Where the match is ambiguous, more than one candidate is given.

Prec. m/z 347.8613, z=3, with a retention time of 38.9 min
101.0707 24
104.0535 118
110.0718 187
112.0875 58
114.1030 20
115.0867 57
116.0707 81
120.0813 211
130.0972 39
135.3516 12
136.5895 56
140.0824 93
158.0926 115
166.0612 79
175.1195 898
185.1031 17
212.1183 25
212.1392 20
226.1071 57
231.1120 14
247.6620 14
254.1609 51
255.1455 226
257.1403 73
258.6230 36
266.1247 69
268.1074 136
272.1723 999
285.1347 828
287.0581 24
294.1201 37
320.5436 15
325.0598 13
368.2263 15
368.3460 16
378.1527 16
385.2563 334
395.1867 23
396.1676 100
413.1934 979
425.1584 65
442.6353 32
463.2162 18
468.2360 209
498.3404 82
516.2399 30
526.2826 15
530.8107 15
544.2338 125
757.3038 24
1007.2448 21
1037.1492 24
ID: FHQMLLPR - 99%
Formula: C48H76N14O10S
Theoretical neutral mass: 1040.5590 Da
Intensity explained: 82%
Neutral mass: 1040.562 Da
Residues whose order the peaks leave open: F1-H2
Matched peaks: 101.0707 (Q immonium), 104.0535 (M immonium), 110.0718 (H immonium), 112.0875 (R-17 immonium), 120.0813 (F immonium), 136.5895 (y2^2), 158.0926 (y1-17), 175.1195 (y1), 254.1609 (y2-18), 255.1455 (y2-17), 257.1403 (a2), 266.1247 (int. HQ), 272.1723 (y2), 285.1347 (b2), 368.2263 (y3-17), 385.2563 (y3), 395.1867 (b3-18), 396.1676 (b3-17), 413.1934 (b3), 498.3404 (y4), 516.2399 (a4), 544.2338 (b4)

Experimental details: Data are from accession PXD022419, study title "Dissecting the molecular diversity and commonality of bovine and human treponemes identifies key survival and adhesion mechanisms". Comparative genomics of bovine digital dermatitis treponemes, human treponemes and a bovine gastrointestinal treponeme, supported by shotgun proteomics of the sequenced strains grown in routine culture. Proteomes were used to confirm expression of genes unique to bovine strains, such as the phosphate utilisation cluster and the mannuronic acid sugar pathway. Conditions of this sample: material: cell pellet. The peptides result from digestion with trypsin. The instrument in this experiment was Q Exactive.